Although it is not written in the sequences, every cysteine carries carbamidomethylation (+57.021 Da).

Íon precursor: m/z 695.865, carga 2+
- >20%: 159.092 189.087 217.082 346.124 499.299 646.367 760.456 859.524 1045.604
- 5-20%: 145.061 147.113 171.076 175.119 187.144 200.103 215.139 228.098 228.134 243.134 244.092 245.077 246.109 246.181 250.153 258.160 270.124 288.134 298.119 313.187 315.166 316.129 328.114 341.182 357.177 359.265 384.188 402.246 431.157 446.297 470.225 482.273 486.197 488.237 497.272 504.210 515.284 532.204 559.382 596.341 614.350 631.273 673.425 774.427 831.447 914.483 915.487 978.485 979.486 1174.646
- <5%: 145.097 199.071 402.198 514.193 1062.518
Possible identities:
1) TDEWVSNLSLVK - 0.99
Modified residues: none
Chemical formula: C62H99N15O21
Bonds covered: 10 of 11
Protein match: Alpha-1,4 glucan phosphorylase (EHI_138380, C4M3I0)
Position in protein: 535-546
Measured neutral mass: 1389.715 Da
Order not shown by the fragments: T1-D2
Peak labels:
147.113	y1
246.181	y2
359.265	y3
446.297	y4
559.382	y5
673.425	y6
760.456	y7
859.524	y8
1045.604	y9
1174.646	y10
217.082	b2
346.124	b3
532.204	b4
631.273	b5
199.071	b2-H2O
328.114	b3-H2O
514.193	b4-H2O
189.087	a2
504.210	a4
228.134	internal NL
245.077	internal DE
288.134	internal EW-CO
298.119	internal EW-H2O
315.166	internal SNL
316.129	internal EW
402.198	internal SNLS
431.157	internal DEW
159.092	imm. W
Likely also present: SGTLEINELM[+15.9949]M[+15.9949]GQFPGGIR (3+, m/z 694.67): b2 145.061, y1 175.119, b3 246.109, y4 402.246, b5 488.237, y5 499.299, y6 646.367, y7 774.427, y8 831.447, y9 978.485

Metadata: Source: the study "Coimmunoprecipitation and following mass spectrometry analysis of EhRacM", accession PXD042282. Sampled organism(s): Entamoeba histolytica HM-1:IMSS. Recorded for this sample: strain: HM-1:IMSS; material: trophozoites; genotype: HA-EhRacM overexpression; treatment: DSP crosslinking; medium: BIS medium; extract: anti-HA co-immunoprecipitation eluate. Cleaved with trypsin. What were the spectra measured on? Orbitrap Fusion Lumos.